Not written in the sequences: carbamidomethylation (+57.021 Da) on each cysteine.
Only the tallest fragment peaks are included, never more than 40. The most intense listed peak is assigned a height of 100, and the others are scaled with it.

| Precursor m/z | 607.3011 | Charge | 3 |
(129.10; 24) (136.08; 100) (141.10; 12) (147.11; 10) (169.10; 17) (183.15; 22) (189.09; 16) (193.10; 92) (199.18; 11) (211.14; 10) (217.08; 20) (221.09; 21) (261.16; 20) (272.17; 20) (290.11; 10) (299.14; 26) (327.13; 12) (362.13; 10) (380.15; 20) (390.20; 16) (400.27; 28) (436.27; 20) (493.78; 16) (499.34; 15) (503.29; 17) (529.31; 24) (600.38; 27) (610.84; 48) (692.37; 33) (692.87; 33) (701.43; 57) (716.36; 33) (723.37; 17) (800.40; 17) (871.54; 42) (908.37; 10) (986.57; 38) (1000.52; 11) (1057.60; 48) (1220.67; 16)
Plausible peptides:
  GYSEYYADGLTTVKPR, probability 0.99
Precursor error: +1.5 ppm
Explained intensity: 78%
Bonds covered: 11 of 15
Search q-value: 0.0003
Stretches of unproven order: G1-Y2, S3-E4, G9-L10, P15-R16
Peak assignments: Imm-Y = 136.08, a2 = 193.10, y6 = 701.43, y10 = 1057.60, y11^2 = 610.84, y8 = 871.54, y9 = 986.57, y12^2 13C = 692.87, y12^2 = 692.37, y3 = 400.27, y5 = 600.38, YY-CO internal = 299.14, y10^2 = 529.31, b2 = 221.09, y8^2 = 436.27, SE internal = 217.08, y2 = 272.17, YSE internal = 380.15, y14^2 = 800.40, y11 = 1220.67, y9^2 = 493.78, SE-CO internal = 189.09, y4 = 499.34, YY internal = 327.13, b3-H2O = 290.11, YSE-H2O internal = 362.13

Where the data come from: The proteins had been digested by trypsin. Data were collected with HCD fragmentation on Q Exactive.